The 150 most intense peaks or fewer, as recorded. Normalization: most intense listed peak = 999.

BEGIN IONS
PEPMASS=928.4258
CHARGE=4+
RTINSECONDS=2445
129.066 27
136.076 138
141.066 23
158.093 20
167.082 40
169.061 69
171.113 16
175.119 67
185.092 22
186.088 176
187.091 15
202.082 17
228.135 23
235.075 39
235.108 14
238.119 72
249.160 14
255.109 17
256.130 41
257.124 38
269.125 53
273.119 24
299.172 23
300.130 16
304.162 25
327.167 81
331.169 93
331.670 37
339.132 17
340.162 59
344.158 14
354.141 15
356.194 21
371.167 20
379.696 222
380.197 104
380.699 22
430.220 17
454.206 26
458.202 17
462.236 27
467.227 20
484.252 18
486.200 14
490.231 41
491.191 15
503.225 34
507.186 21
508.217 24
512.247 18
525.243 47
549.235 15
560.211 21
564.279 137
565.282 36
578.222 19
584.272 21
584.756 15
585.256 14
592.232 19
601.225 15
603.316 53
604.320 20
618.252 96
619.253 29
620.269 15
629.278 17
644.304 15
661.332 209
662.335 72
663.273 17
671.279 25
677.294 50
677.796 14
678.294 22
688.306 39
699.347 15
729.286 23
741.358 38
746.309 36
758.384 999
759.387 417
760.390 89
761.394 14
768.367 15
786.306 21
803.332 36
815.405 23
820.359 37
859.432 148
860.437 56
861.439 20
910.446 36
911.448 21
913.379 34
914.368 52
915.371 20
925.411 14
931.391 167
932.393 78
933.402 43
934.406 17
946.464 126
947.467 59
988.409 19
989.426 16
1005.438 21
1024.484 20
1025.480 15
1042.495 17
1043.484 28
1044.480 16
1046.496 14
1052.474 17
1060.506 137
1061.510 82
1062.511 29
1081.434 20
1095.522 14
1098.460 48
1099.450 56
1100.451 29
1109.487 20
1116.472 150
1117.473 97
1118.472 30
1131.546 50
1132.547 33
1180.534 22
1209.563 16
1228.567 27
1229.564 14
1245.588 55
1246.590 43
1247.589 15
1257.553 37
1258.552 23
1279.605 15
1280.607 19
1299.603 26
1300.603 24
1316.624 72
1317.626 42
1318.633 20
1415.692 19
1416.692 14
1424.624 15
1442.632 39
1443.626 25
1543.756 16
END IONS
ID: GQPGNAYDGAGQPSAAYLSM(ox)SQGAVANANSTPPPYER (confidence 0.99)
Modified residues: oxidation on M20 | Formula: C157H236N46O57S | Explained intensity: 87% | Backbone bonds with an ion: 24 of 36 | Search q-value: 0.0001 | Taxon: Homo sapiens | Observed mass: 3709.674 Da | Stretches of unproven order: G1-Q2, P3-G4, G9-A10, P13-A16, Y17-Q22, G23-A24
Fragment matches: y1 = 175.119, y2 = 304.162, y3 = 467.227, y4 = 564.279, y5 = 661.332, y5(2+) = 331.169, y6 = 758.384, y6(2+) = 379.696, y7 = 859.432, y7(2+) = 430.220, y8 = 946.464, y9 = 1060.506, y10 = 1131.546, y11 = 1245.588, y12 = 1316.624, y13 = 1415.692, y15 = 1543.756, b2 = 186.088, b4 = 340.162, b5 = 454.206, b6 = 525.243, b7 = 688.306, b8 = 803.332, b10 = 931.391, b11 = 988.409, b12 = 1116.472, b16 = 1442.632, y5-NH3 = 644.304, y6-NH3 = 741.358, y9-H2O = 1042.495, y9-NH3 = 1043.484, y11-NH3 = 1228.567, y12-NH3 = 1299.603, y13-H2O(2+) = 699.347, b2-NH3 = 169.061, b6-NH3 = 508.217, b7-NH3 = 671.279, b8-NH3 = 786.306, b10-H2O = 913.379, b10-NH3 = 914.368, b12-H2O = 1098.460, b12-NH3 = 1099.450, b16-H2O = 1424.624, a2 = 158.093, int GA = 129.066, int PS-H2O = 167.082, int AV = 171.113, int PS = 185.092, int NS = 202.082, int GAV = 228.135, int SM(ox) = 235.075, int AY = 235.108, int PSA-H2O = 238.119, int SQG-H2O = 255.109, int PSA = 256.130, int AGQ = 257.124, int PGN = 269.125, int SQG = 273.119, int GAVA = 299.172, int NAN = 300.130, int PSAA = 327.167, int SQGA = 344.158, int QGAV = 356.194, int ANAN = 371.167, int PSAAY = 490.231, int PGNAY = 503.225, int PPPYE = 584.272, int PSAAYL = 603.316, int PGNAYD = 618.252, imm. Y = 136.076, b2 13C = 187.091, y5(2+) 13C = 331.670, y6(2+) 13C = 380.197, y6(2+) 13C2 = 380.699, y4 13C = 565.282, int PSAAYL 13C = 604.320, int PGNAYD 13C = 619.253, y5 13C = 662.335, y6 13C = 759.387, y6 13C2 = 760.390, y6 13C3 = 761.394, y7 13C = 860.437, y7 13C2 = 861.439, b10-NH3 13C = 915.371, b10 13C = 932.393, b10 13C2 = 933.402, b10 13C3 = 934.406, y8 13C = 947.467, y9-NH3 13C = 1044.480, y9 13C = 1061.510, y9 13C2 = 1062.511, b12-NH3 13C = 1100.451, b12 13C = 1117.473, b12 13C2 = 1118.472, y10 13C = 1132.547, y11-NH3 13C = 1229.564, y11 13C = 1246.590, y11 13C2 = 1247.589, y12-NH3 13C = 1300.603, y12 13C = 1317.626, y12 13C2 = 1318.633, y13 13C = 1416.692, b16 13C = 1443.626

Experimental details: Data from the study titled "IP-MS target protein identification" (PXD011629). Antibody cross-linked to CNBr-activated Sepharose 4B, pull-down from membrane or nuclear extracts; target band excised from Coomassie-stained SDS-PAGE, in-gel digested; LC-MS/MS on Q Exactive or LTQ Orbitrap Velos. The sample: material: SDS-PAGE gel band of immunoprecipitate; treatment: immunoprecipitation with monoclonal antibody; extract: antibody pull-down, in-gel digest. Protein cleavage by trypsin. Fragmentation used: HCD.